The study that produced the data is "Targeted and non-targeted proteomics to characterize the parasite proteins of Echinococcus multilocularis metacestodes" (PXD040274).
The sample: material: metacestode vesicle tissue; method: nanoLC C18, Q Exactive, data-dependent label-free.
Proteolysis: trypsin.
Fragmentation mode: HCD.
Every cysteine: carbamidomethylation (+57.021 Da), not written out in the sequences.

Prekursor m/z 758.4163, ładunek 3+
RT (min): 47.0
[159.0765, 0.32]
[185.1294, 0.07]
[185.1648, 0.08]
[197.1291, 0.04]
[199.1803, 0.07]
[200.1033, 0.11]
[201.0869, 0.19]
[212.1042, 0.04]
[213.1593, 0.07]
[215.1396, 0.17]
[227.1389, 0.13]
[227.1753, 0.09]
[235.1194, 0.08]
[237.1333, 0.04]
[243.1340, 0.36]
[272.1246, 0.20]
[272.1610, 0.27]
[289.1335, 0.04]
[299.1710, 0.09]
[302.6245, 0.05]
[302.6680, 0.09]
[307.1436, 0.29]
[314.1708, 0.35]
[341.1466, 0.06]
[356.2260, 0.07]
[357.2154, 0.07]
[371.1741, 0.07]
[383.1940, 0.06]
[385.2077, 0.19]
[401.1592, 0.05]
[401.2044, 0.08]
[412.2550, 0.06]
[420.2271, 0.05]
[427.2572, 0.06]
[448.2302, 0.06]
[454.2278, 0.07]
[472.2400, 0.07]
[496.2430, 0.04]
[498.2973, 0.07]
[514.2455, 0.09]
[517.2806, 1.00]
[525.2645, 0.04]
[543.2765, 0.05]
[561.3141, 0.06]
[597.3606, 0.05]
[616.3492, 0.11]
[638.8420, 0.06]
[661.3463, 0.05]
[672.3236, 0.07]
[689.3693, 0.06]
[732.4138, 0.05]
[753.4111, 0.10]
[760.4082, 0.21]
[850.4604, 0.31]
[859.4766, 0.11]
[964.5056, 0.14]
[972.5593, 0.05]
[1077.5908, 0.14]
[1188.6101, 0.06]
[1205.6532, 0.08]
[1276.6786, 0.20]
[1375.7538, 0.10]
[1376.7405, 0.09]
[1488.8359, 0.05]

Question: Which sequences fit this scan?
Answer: SALEAAEIIVAQINPHVPLCK (confidence 0.99)

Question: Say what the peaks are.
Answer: b2 159.0765, internal AL 185.1294, internal IV-CO 185.1648, internal VP 197.1291, internal II-CO 199.1803, internal AQ 200.1033, internal EA 201.0869, internal NP 212.1042, internal IV 213.1593, internal LE-CO 215.1396, internal II 227.1753, internal PH 235.1194, internal HV 237.1333, internal LE 243.1340, internal EAA 272.1246, b3 272.1610, y2-H2O 289.1335, internal VAQ 299.1710, y2 307.1436, internal ALE 314.1708, internal PLC 371.1741, b4-H2O 383.1940, internal ALEA 385.2077, b4 401.2044, internal IVAQ 412.2550, y3 420.2271, internal AEII 427.2572, internal NPHV 448.2302, b5-H2O 454.2278, b5 472.2400, y4 517.2806, b6-H2O 525.2645, b6 543.2765, y5 616.3492, y11^2+ 638.8420, b7 672.3236, y6 753.4111, y7 850.4604, y8 964.5056, y9 1077.5908, y10-NH3 1188.6101, y10 1205.6532, y11 1276.6786, y12 1375.7538, y13 1488.8359

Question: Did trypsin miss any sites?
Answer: The peptide contains none.

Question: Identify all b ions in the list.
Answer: b2, b3, b4, b5, b6 and b7.